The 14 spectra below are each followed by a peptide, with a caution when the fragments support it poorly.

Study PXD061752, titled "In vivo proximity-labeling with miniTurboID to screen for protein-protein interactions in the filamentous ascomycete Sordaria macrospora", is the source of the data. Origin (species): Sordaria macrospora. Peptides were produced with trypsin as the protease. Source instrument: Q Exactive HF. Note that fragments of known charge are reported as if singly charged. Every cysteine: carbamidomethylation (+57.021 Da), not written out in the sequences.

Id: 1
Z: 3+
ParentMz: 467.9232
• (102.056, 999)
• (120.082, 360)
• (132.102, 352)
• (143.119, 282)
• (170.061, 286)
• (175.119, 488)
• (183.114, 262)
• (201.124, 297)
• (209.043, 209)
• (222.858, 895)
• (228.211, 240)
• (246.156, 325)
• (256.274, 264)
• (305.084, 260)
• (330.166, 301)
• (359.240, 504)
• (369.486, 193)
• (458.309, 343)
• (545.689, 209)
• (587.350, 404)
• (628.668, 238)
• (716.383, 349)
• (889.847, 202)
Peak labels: 102.056 is immonium E, 175.119 is y1+, 183.114 is b2-H2O+, 201.124 is b2+, 246.156 is y2+, 330.166 is b3+, 359.240 is y3+, 458.309 is y4+, 587.350 is y5+
Call: VTEVSAVEEVLAR
Conf.: 99%
Also possible: none
Theoretical neutral mass: 1400.7511 Da
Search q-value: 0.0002
Organism: Sordaria macrospora
Residues whose order the peaks leave open: V1-T2, V4-E8

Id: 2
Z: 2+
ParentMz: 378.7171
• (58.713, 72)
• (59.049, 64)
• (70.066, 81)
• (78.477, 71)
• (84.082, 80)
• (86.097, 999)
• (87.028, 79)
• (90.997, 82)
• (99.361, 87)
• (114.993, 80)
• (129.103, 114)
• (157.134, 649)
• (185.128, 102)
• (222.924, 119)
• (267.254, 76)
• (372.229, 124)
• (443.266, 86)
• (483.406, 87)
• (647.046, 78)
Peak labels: 70.066 is immonium P, 84.082 is immonium K-NH3, 86.097 is immonium L/I, 129.103 is y1-H2O+, 157.134 is a2+, 185.128 is b2+, 372.229 is y4+, 443.266 is y5+
Call: ALEAPGAK
Conf.: 90%
Also possible: none
Theoretical neutral mass: 755.4178 Da
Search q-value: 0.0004
Organism: Sordaria macrospora
Residues whose order the peaks leave open: A1-L2, P5-K8

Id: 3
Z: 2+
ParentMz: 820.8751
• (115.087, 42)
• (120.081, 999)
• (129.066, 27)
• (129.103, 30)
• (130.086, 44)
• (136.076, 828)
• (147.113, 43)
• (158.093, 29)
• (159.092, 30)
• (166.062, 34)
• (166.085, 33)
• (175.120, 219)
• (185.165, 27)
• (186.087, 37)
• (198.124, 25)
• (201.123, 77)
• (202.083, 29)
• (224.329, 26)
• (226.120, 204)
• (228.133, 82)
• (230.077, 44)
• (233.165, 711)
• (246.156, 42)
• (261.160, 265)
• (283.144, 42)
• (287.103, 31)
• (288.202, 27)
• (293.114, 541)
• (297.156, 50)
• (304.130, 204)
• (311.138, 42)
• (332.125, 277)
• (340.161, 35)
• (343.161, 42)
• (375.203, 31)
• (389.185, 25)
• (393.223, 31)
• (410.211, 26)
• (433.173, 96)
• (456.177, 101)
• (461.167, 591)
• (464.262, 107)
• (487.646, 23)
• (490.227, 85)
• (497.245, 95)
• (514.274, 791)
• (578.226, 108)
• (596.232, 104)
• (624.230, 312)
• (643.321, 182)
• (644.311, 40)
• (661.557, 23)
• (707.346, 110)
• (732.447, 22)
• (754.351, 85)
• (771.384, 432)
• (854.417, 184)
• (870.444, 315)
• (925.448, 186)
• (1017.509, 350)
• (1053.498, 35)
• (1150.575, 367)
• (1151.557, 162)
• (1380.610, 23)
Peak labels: 120.081 is immonium F, 136.076 is immonium Y, 158.093 is y1-NH3+, 175.120 is y1+, 228.133 is int. VQ, 283.144 is int. YF-CO, 293.114 is int. YE, 304.130 is a3+, 311.138 is int. YF, 332.125 is b3+, 340.161 is int. PNQ, 375.203 is int. FVQ, 410.211 is int. YFV, 433.173 is a4+, 456.177 is int. YEY, 461.167 is b4+, 497.245 is y4-NH3+, 514.274 is y4+, 596.232 is a5+, 624.230 is b5+, 643.321 is y5+, 754.351 is y6-NH3+, 870.444 is y7+, 1017.509 is y8+
Call: (-17.03)-QGYEYFVQEPNQR
Conf.: 90%
Also possible: none
Theoretical neutral mass: 1639.7267 Da
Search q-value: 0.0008
Organism: Sordaria macrospora
Residues whose order the peaks leave open: Q1-Y3, V7-Q8, P10-Q12

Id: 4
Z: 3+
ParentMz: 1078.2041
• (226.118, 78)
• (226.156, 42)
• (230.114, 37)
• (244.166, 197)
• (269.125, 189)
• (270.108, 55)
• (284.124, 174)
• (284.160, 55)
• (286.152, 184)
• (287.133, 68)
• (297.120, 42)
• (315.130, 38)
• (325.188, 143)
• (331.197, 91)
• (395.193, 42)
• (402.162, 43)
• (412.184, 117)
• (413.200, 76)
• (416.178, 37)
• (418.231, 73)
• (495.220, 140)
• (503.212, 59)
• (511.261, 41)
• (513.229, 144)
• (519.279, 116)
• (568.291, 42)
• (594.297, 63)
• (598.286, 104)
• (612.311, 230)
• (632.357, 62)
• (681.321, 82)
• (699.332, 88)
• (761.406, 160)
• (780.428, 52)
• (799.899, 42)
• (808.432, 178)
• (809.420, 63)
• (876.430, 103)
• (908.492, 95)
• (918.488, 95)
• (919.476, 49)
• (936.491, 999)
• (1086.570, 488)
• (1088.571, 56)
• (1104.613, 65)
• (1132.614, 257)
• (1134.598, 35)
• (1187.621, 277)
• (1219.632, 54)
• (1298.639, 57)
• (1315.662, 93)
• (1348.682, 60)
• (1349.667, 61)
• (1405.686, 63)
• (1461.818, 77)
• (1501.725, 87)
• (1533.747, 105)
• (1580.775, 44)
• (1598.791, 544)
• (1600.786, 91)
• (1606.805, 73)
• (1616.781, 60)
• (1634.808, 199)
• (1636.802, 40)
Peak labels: 226.118 is int. PQ, 226.156 is y2-H2O+, 230.114 is int. QT, 244.166 is y2+, 269.125 is b2-NH3+, 284.124 is int. PGE, 284.160 is int. PVS, 286.152 is b2+, 287.133 is int. GQT, 297.120 is int. EGQ-H2O, 315.130 is int. EGQ, 325.188 is int. PVQ, 331.197 is y3+, 402.162 is int. SEGQ, 412.184 is int. PGEQ, 413.200 is int. PVSE, 416.178 is int. EGQT, 418.231 is y4+, 511.261 is b4+, 513.229 is int. PGEQT, 519.279 is y5+, 594.297 is b5-H2O+, 598.286 is int. PVSEGQ, 612.311 is b5+, 632.357 is y6+, 761.406 is y7+, 799.899 is y15++, 808.432 is b7+, 876.430 is y8+, 908.492 is a8+, 918.488 is b8-H2O+, 919.476 is b8-NH3+, 936.491 is b8+, 1086.570 is y10+, 1104.613 is a10+, 1132.614 is b10+, 1187.621 is y11+, 1219.632 is b11+, 1298.639 is y12-NH3+, 1315.662 is y12+, 1348.682 is b12+, 1405.686 is b13+, 1501.725 is y14+, 1533.747 is b14+, 1580.775 is y15-H2O+, 1598.791 is y15+, 1616.781 is b15-H2O+, 1634.808 is b15+
Call: ERPQTPVQPVSEGQTPGEQTPIDELTSSPK
Conf.: 99%
Also possible: none
Theoretical neutral mass: 3231.5895 Da
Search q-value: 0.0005
Organism: Sordaria macrospora
Residues whose order the peaks leave open: E1-R2, P3-Q4, P6-V7, P9-V10, G17-E18, P21-I22, P29-K30

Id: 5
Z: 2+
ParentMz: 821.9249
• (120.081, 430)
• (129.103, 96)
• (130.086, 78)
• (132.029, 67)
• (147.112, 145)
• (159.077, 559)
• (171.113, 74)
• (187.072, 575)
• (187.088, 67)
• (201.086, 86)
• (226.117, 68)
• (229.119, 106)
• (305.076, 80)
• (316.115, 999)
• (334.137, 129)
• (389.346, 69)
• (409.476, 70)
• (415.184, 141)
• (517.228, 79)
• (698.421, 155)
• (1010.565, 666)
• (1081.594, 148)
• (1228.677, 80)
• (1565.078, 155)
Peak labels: 120.081 is immonium F, 129.103 is y1-H2O+, 130.086 is y1-NH3+, 147.112 is y1+, 159.077 is a2+, 171.113 is int. GL, 187.072 is b2+, 201.086 is int. AE, 229.119 is int. EV, 316.115 is b3+, 415.184 is b4+, 698.421 is y7+, 1010.565 is y10+, 1081.594 is y11+, 1228.677 is y12+
Call: DAEVFAPQSGPNGLIK
Conf.: 90%
Also possible: none
Theoretical neutral mass: 1641.8362 Da
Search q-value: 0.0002
Organism: Sordaria macrospora
Residues whose order the peaks leave open: D1-A2, P7-S9, G10-I15

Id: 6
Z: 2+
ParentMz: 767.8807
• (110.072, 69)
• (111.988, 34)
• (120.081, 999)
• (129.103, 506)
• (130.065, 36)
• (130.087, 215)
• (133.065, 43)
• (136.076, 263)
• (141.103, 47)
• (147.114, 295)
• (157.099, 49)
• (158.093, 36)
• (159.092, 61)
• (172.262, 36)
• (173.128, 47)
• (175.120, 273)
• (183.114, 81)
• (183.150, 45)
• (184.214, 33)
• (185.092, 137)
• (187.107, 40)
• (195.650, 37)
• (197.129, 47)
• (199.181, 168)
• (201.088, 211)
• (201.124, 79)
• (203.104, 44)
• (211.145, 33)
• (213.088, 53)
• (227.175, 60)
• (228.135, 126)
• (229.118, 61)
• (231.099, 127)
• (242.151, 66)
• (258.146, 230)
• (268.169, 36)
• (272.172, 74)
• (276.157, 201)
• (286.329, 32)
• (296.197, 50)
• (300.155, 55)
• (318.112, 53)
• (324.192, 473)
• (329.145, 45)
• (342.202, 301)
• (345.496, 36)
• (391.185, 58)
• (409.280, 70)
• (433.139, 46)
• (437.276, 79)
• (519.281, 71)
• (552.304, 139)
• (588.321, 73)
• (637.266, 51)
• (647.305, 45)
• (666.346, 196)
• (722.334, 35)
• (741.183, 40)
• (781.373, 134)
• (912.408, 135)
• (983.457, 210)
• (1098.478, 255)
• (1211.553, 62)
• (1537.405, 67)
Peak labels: 120.081 is immonium F, 129.103 is y1-H2O+, 130.087 is y1-NH3+, 147.114 is y1+, 183.114 is a2+, 199.181 is int. LL-CO, 201.124 is int. LD-CO, 227.175 is int. LL, 229.118 is int. LD, 258.146 is y2-H2O+, 276.157 is y2+, 296.197 is a3+, 300.155 is int. LDA, 318.112 is int. DAM, 324.192 is b3+, 342.202 is int. LLD, 391.185 is y3+, 409.280 is a4+, 433.139 is int. DAMD, 437.276 is b4+, 519.281 is y4+, 552.304 is b5+, 666.346 is y5+, 781.373 is y6+, 912.408 is y7+, 983.457 is y8+, 1098.478 is y9+, 1211.553 is y10+
Call: (-17.03)-QVLLDAMDFKDEK
Conf.: 90%
Also possible: none
Theoretical neutral mass: 1533.7385 Da
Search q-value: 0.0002
Organism: Sordaria macrospora
Residues whose order the peaks leave open: Q1-L3

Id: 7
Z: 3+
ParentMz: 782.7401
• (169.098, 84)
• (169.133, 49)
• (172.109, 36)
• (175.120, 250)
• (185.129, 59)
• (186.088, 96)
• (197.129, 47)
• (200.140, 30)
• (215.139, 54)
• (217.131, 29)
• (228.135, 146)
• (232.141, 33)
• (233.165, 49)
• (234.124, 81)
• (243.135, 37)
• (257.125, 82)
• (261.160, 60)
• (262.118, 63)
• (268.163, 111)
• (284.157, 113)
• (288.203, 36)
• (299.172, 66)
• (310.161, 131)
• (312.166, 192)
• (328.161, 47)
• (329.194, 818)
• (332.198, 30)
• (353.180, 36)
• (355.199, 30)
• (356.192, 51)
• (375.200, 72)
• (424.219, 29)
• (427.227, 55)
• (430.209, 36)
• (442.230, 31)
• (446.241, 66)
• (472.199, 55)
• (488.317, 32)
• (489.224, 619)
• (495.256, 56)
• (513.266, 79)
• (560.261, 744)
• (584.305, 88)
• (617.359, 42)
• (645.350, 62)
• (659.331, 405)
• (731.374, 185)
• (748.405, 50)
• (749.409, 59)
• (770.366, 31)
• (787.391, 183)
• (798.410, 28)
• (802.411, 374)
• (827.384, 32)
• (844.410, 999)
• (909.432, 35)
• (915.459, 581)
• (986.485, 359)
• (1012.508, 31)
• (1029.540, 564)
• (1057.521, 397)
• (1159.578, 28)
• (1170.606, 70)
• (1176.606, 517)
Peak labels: 169.098 is b2+, 169.133 is int. PV-CO, 175.120 is y1+, 185.129 is int. AI, 186.088 is int. GQ, 197.129 is int. PV, 200.140 is int. IN-CO, 228.135 is int. IN, 232.141 is y2+, 233.165 is int. FL-CO, 234.124 is int. NF-CO, 257.125 is int. AGQ, 261.160 is int. FL, 262.118 is int. NF, 268.163 is b3+, 299.172 is int. AIN, 312.166 is y3-NH3+, 328.161 is int. AAGQ, 329.194 is y3+, 332.198 is int. FAI, 355.199 is b4+, 356.192 is int. AGQV, 424.219 is b5-H2O+, 442.230 is b5+, 446.241 is int. FAIN, 472.199 is y4-NH3+, 489.224 is y4+, 495.256 is b6-H2O+, 513.266 is b6+, 560.261 is y5+, 584.305 is b7+, 659.331 is y6+, 731.374 is b8+, 770.366 is y7-NH3+, 787.391 is y7+, 802.411 is b9+, 827.384 is y8-NH3+, 844.410 is y8+, 986.485 is y10+, 1012.508 is b11-NH3+, 1029.540 is b11+, 1057.521 is y11+, 1159.578 is b12-NH3+, 1170.606 is y12+, 1176.606 is b12+
Call: APVSSAAFAINFLAAAGQVACPGR
Conf.: 99%
Also possible: none
Theoretical neutral mass: 2345.1950 Da
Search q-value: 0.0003
Organism: Sordaria macrospora
Residues whose order the peaks leave open: A1-P2, I10-N11

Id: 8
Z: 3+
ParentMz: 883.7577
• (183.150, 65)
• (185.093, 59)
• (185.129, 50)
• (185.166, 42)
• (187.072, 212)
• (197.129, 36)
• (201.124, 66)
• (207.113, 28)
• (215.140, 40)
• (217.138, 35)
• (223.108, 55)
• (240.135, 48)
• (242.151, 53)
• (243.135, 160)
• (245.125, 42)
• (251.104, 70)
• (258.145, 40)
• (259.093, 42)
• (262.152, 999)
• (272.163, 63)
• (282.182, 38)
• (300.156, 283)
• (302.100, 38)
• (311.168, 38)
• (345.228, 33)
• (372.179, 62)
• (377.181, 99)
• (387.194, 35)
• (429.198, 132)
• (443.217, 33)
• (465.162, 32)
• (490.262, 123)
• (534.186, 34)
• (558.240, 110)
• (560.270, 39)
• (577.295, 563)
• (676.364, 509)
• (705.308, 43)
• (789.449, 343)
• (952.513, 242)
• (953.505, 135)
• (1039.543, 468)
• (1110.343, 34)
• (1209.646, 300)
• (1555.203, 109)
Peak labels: 185.129 is int. AL, 187.072 is b2+, 201.124 is int. LS, 215.140 is int. LE-CO, 223.108 is int. SY-CO, 240.135 is int. GLS-H2O, 242.151 is int. LAG, 243.135 is int. LE, 245.125 is y2-NH3+, 251.104 is int. SY, 258.145 is int. GLS, 259.093 is int. EE, 262.152 is y2+, 272.163 is a3+, 300.156 is b3+, 302.100 is int. DAD, 372.179 is int. LEE, 377.181 is y3+, 429.198 is b4+, 443.217 is int. ALEE, 465.162 is int. YDAD, 490.262 is y4+, 558.240 is b5+, 560.270 is y5-NH3+, 577.295 is y5+, 676.364 is y6+, 705.308 is b6+, 789.449 is y7+, 952.513 is y8+, 1039.543 is y9+, 1209.646 is y11+
Call: DALEEFSYDADLAGLSYLVSLDSR
Conf.: 99%
Also possible: none
Theoretical neutral mass: 2648.2494 Da
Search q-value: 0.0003
Organism: Sordaria macrospora
Residues whose order the peaks leave open: D1-A2, S7-A13, G14-L15, S23-R24

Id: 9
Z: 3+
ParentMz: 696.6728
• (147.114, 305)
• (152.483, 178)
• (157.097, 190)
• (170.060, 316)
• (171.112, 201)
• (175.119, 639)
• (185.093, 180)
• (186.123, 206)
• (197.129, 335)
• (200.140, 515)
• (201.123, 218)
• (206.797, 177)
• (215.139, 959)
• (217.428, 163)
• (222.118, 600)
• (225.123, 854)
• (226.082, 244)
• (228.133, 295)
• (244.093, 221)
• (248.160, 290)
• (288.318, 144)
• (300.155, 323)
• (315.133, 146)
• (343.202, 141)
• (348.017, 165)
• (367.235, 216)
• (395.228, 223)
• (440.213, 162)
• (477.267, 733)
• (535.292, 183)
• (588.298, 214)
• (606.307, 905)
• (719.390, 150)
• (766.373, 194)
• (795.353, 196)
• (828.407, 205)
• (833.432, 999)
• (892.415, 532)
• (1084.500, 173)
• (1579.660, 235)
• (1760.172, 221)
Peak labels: 147.114 is y1+, 171.112 is int. LG, 200.140 is int. NI-CO, 215.139 is a2+, 225.123 is b2-H2O+, 228.133 is int. NI, 244.093 is int. DQ, 248.160 is y2+, 300.155 is b3+, 395.228 is b4-H2O+, 477.267 is y4+, 588.298 is y10++, 606.307 is y5+, 719.390 is y6+, 766.373 is b8-H2O+, 833.432 is y7+
Call: ELGLGDQAEENVNIETQTK
Conf.: 90%
Also possible: none
Theoretical neutral mass: 2087.0019 Da
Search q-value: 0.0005
Organism: Sordaria macrospora
Residues whose order the peaks leave open: E1-G3, L4-E9, E10-V12, T16-Q17

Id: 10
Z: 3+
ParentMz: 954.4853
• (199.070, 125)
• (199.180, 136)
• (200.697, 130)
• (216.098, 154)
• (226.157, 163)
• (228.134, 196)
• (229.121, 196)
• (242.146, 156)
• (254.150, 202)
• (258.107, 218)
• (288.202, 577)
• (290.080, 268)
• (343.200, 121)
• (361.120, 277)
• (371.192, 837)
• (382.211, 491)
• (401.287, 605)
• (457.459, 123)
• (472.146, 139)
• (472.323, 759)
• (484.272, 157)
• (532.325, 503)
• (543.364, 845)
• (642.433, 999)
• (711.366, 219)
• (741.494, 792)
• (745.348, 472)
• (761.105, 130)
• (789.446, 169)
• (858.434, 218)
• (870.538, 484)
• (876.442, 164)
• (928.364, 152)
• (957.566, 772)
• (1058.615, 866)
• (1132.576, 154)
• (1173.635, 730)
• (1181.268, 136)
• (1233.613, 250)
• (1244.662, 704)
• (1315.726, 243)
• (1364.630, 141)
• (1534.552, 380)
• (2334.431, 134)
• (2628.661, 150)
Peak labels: 228.134 is int. VQ, 242.146 is b3+, 254.150 is int. PGV, 258.107 is int. AGE, 288.202 is y2+, 290.080 is int. CE, 371.192 is b4+, 401.287 is y3+, 472.323 is y4+, 484.272 is b5+, 543.364 is y5+, 642.433 is y6+, 711.366 is b8-H2O+, 741.494 is y7+, 858.434 is b9-H2O+, 870.538 is y8+, 876.442 is b9+, 957.566 is y9+, 1058.615 is y10+, 1173.635 is y11+, 1244.662 is y12+, 1315.726 is y13+
Call: LAGEISGTFPGVQCEAADTSEVVAALLR
Conf.: 99%
Also possible: none
Theoretical neutral mass: 2860.4277 Da
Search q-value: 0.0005
Organism: Sordaria macrospora
Residues whose order the peaks leave open: L1-G3, S6-F9, P10-E15, L27-R28

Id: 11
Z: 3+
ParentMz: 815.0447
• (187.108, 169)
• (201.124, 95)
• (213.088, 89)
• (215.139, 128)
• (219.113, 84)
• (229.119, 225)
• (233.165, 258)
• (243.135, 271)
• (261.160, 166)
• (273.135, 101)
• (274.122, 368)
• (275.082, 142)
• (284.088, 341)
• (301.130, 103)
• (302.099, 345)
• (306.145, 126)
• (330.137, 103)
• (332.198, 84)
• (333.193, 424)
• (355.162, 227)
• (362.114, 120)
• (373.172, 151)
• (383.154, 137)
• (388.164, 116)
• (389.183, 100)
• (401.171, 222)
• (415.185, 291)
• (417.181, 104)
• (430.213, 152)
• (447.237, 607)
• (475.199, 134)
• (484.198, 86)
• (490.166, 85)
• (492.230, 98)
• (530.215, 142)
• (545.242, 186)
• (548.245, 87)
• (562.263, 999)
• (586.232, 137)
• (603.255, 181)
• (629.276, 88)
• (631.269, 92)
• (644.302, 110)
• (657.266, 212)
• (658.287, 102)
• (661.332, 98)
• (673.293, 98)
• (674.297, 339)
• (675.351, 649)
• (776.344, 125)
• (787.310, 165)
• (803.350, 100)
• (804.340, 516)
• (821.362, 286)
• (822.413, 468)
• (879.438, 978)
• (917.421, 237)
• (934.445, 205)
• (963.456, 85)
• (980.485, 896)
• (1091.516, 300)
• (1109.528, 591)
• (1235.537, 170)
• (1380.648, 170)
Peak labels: 201.124 is int. VE-CO, 215.139 is int. IE-CO, 219.113 is int. AF, 229.119 is int. VE, 233.165 is int. FI-CO, 243.135 is int. IE, 261.160 is int. FI, 273.135 is int. NW-CO, 274.122 is b2+, 275.082 is int. CN, 284.088 is int. EGD-H2O, 301.130 is int. NW, 302.099 is int. EGD, 306.145 is int. TGF, 332.198 is int. AFI, 333.193 is y2+, 362.114 is int. CNS, 388.164 is b3+, 415.185 is int. IEGD, 430.213 is y3-NH3+, 447.237 is y3+, 475.199 is b4+, 545.242 is y4-NH3+, 562.263 is y4+, 586.232 is b5-NH3+, 603.255 is b5+, 657.266 is b6-NH3+, 674.297 is b6+, 675.351 is y5+, 803.350 is b7-H2O+, 804.340 is b7-NH3+, 821.362 is b7+, 822.413 is y6+, 879.438 is y7+, 917.421 is b8-NH3+, 934.445 is b8+, 963.456 is y8-NH3+, 980.485 is y8+, 1091.516 is y9-H2O+, 1109.528 is y9+, 1235.537 is b11+, 1380.648 is y12+
Call: LCNSQAFIEGDVETGFIDNWK
Conf.: 99%
Also possible: none
Theoretical neutral mass: 2442.1162 Da
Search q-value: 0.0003
Organism: Sordaria macrospora
Residues whose order the peaks leave open: L1-C2, G10-D11, W20-K21

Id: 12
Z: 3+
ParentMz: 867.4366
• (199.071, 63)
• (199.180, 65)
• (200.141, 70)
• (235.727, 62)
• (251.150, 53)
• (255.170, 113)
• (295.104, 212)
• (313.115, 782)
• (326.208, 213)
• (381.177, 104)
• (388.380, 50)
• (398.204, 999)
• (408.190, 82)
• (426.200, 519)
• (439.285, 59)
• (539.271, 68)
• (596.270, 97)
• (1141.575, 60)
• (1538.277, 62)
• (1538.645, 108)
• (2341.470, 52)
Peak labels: 199.071 is b2+, 251.150 is int. LH, 295.104 is b3-H2O+, 313.115 is b3+, 398.204 is a4+, 408.190 is y3+, 426.200 is b4+, 596.270 is y5+
Call: (-17.03)-QSNILQDIDSLHLFAQVVTSTCK
Conf.: 60%
Also possible: something unlisted (40%)

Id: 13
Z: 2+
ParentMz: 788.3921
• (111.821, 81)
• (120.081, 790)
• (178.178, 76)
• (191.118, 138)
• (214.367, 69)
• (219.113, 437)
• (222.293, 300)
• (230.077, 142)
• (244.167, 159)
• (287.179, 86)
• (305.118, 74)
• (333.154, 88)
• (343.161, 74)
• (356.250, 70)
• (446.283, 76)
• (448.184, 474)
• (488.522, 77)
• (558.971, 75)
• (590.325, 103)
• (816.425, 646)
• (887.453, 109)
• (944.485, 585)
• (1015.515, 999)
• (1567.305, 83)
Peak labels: 120.081 is immonium F, 191.118 is a2+, 219.113 is b2+, 230.077 is int. ND, 333.154 is b3+, 343.161 is int. NDI, 448.184 is b4+, 590.325 is y6+, 816.425 is y8+, 887.453 is y9+, 944.485 is y10+, 1015.515 is y11+
Call: FANDIAGAPELGSTGR
Conf.: 99%
Also possible: none
Theoretical neutral mass: 1574.7689 Da
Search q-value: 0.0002
Organism: Sordaria macrospora
Residues whose order the peaks leave open: F1-A2, P9-E10, L11-R16

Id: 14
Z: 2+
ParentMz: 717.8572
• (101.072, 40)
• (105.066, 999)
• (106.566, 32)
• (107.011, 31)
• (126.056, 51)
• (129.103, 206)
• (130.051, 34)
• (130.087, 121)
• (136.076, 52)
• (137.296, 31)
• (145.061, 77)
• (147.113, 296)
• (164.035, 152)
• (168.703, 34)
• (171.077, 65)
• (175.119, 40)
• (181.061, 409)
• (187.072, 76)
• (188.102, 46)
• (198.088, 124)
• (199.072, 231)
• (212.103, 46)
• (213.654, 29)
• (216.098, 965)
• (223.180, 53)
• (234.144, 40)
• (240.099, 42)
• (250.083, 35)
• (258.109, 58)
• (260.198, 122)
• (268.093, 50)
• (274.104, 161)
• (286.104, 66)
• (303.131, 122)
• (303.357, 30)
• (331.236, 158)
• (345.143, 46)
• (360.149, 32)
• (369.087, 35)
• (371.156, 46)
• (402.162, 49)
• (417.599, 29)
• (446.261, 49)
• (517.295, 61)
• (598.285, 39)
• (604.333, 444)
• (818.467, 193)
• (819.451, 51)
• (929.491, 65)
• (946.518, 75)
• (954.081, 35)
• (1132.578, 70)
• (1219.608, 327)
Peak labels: 101.072 is immonium Q, 129.103 is y1-H2O+, 130.087 is y1-NH3+, 145.061 is int. SG, 147.113 is y1+, 187.072 is int. GE, 188.102 is a2+, 198.088 is b2-H2O+, 199.072 is b2-NH3+, 216.098 is b2+, 240.099 is int. EQ-H2O, 258.109 is int. EQ, 260.198 is y2+, 274.104 is int. SGE, 286.104 is b3-NH3+, 303.131 is b3+, 331.236 is y3+, 345.143 is int. SADA, 360.149 is b4+, 402.162 is int. QSGE, 446.261 is y4+, 517.295 is y5+, 604.333 is y6+, 818.467 is y8+, 929.491 is y9-NH3+, 946.518 is y9+, 1132.578 is y11+, 1219.608 is y12+
Call: SQSGEQTISADALK
Conf.: 99%
Also possible: none
Theoretical neutral mass: 1433.6998 Da
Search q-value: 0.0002
Organism: Sordaria macrospora
Residues whose order the peaks leave open: S1-Q2, T7-I8